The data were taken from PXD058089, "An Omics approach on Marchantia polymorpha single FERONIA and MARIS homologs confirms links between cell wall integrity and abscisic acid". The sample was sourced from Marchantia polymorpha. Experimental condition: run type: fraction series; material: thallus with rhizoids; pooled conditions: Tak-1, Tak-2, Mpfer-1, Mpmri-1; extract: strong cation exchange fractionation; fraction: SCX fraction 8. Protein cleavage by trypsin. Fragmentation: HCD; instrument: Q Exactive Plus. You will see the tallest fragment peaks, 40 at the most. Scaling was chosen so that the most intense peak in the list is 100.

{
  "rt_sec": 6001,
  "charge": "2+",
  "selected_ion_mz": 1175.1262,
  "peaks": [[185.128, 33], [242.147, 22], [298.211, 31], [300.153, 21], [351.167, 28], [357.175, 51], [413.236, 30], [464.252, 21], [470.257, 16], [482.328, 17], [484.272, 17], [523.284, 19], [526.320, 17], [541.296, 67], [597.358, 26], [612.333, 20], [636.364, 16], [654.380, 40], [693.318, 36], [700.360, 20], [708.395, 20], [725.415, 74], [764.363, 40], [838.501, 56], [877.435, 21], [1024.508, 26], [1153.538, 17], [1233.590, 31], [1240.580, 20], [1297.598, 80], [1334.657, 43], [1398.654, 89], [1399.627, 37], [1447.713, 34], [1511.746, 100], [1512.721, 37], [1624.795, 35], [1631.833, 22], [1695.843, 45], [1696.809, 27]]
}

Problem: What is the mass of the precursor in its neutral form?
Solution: It comes to 2348.238 Da, via (m/z − 1.00728) × 2.

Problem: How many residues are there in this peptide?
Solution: The peptide is 22 residues long.

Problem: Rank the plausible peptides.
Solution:
1. ALLQDIAILTGSEFLANDLGM(ox)K	0.98

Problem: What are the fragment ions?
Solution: 185.128 b2+, 242.147 int(LQ), 298.211 b3+, 300.153 int(DIA), 351.167 y3+, 357.175 int(LQD), 413.236 int(DIAI), 464.252 y4+, 470.257 int(LLQD), 523.284 b5-H2O+, 541.296 b5+, 636.364 b6-H2O+, 654.380 b6+, 693.318 y6+, 700.360 y7-CH4SO+, 708.395 b7-NH3+, 725.415 b7+, 764.363 y7+, 838.501 b8+, 877.435 y8+, 1024.508 y9+, 1153.538 y10+, 1240.580 y11+, 1297.598 y12+, 1334.657 y13-CH4SO+, 1398.654 y13+, 1511.746 y14+, 1624.795 y15+, 1695.843 y16+

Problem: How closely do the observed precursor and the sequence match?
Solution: Compared with the calculated m/z (1175.1222), the error amounts to +3.4 ppm.